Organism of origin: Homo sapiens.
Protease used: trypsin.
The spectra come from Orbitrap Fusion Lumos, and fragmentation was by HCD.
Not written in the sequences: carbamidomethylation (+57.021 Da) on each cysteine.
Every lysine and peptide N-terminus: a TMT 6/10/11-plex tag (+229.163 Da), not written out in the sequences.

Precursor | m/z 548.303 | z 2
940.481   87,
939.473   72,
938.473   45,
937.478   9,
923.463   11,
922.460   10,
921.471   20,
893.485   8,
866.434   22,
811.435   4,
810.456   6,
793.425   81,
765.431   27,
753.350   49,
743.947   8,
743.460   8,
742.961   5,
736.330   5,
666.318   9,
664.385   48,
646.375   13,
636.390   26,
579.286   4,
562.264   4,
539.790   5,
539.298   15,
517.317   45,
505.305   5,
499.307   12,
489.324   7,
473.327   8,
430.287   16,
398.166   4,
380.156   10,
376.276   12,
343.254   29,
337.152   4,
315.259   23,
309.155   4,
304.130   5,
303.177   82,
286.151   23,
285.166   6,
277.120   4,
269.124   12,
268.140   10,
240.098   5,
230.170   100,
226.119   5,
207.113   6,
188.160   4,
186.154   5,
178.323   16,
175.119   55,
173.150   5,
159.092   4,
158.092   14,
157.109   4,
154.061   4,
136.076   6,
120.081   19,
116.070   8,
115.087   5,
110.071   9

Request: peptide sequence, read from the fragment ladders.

The precursor, m/z 548.303 with charge state 2+, has neutral mass 1094.591 Da.

For the y series, read from the C-terminus and start from water plus a proton (19.018):
y1 175.119: +156.101 = R
y2 303.177: +128.058 = Q
y4 579.286: +276.109 = tentatively E + F, order unknown
y5 666.318: +87.032 = S
y6 753.350: +87.032 = S
Gap between the last y ion and the whole peptide (MH+): 342.25 = L/I with the terminal +229.16

b series, read from the N-terminus, beginning at a proton (1.007):
b1 343.254: +342.247 = L/I with the terminal +229.16
b2 430.287: +87.033 = S
b3 517.317: +87.030 = S
b4 664.385: +147.068 = F
b5 793.425: +129.040 = E
b6 921.471: +128.046 = Q
Going from the last b ion to the whole peptide (MH+ minus water): 156.12 = R

The peptide matched here is ISSFEQR; its mass is calculated as 1094.592 Da. The ladders do not distinguish L from I.

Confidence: firm, 99%
Ion assignments: 120.081 is imm(F), 157.109 is y1-18, 158.092 is y1-17, 175.119 is y1, 230.170 is whole tag, 277.120 is int FE, 285.166 is y2-18, 286.151 is y2-17, 303.177 is y2, 315.259 is a1, 343.254 is b1, 430.287 is b2, 489.324 is a3, 499.307 is b3-18, 517.317 is b3, 539.298 is precursor-18(2+), 539.790 is precursor-17(2+), 562.264 is y4-17, 579.286 is y4, 636.390 is a4, 646.375 is b4-18, 664.385 is b4, 666.318 is y5, 736.330 is y6-17, 753.350 is y6, 765.431 is a5, 793.425 is b5, 893.485 is a6, 921.471 is b6